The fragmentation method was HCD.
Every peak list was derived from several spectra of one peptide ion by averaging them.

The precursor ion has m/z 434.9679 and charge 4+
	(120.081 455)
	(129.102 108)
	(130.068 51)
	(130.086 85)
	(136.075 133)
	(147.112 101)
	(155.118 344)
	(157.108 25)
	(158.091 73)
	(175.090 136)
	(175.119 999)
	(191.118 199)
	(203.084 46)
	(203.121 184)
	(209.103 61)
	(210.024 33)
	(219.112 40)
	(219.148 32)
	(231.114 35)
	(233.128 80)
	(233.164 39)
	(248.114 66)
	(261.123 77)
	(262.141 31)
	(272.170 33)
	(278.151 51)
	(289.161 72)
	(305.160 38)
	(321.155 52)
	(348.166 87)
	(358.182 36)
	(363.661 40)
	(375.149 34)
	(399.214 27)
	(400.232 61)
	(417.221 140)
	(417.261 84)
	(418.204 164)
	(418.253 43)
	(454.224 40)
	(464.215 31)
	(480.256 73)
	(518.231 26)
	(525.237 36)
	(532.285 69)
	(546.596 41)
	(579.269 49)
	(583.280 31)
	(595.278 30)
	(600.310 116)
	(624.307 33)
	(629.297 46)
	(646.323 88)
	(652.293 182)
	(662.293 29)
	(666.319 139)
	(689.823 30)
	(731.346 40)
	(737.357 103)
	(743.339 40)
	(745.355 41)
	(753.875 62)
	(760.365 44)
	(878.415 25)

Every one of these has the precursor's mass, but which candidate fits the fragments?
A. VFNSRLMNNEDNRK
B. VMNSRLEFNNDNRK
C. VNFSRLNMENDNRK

Which one? B, VMNSRLEFNNDNRK. b and y ion matches: 4 for A, 9 for B and 5 for C.

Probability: 99%
Annotation: immonium F 120.081, y1-H2O 129.102, y1-NH3 130.086, y1 147.112, a2 203.121, b2 231.114, internal NSR 358.182, y3-NH3 400.232, y3 417.261, y7++ 454.224, y4 532.285, y13+++ 546.596, y5-NH3 629.297, y5 646.323, b11-NH3++ 652.293, y6-NH3 743.339, y12-NH3++ 745.355, y12++ 753.875, y6 760.365